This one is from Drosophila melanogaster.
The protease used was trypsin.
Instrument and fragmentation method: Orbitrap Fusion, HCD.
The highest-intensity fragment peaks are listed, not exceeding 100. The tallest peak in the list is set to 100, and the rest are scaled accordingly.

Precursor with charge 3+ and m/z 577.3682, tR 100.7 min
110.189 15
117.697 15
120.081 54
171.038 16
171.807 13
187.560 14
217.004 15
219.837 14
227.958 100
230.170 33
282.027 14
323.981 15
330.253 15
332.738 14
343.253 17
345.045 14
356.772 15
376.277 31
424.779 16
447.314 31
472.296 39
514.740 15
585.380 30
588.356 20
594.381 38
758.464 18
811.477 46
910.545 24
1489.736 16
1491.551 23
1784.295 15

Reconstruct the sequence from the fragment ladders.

The neutral mass of the precursor (m/z 577.3682, 3+) is 1729.083 Da.

y series, read from the C-terminus, beginning at water plus a proton (19.018):
y1 376.277: +357.259 = K(+229.16)
y2 447.314: +71.037 = A
y3 594.381: +147.067 = F
Last y ion to MH+: 1135.71 = a stretch that the mass alone does not identify

Here is the b series, read from the N-terminus and starting from a proton (1.007):
b1 343.253: +342.246 = L/I with the terminal +229.16
b2 472.296: +129.043 = E
b3 585.380: +113.084 = L/I
b5 811.477: +226.097 = possibly E + P
b6 910.545: +99.068 = V

b 910.545 plus y 594.381 differs from the neutral mass plus two protons by 226.17 = perhaps L/I + L/I

Reading, N- to C-terminus: [+229.1629]-LEL[226.097 Da]V[226.17 Da]FAK[+229.1629] (unresolved stretches are given as masses). Read L as L or I.

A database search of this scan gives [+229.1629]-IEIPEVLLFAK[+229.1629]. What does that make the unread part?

PE weighs 226.095, for the gap of 226.097.
LL weighs 226.168, for the gap of 226.17.
Total: 1729.080 Da calculated, 1729.083 Da from the precursor.

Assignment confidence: 0.99
Ion assignments:
| m/z | ion |
|---|---|
| 120.081 | Imm-F |
| 811.477 | b5 |
| 472.296 | b2 |
| 594.381 | y3 |
| 230.170 | intact tag |
| 447.314 | y2 |
| 376.277 | y1 |
| 585.380 | b3 |
| 910.545 | b6 |
| 343.253 | b1 |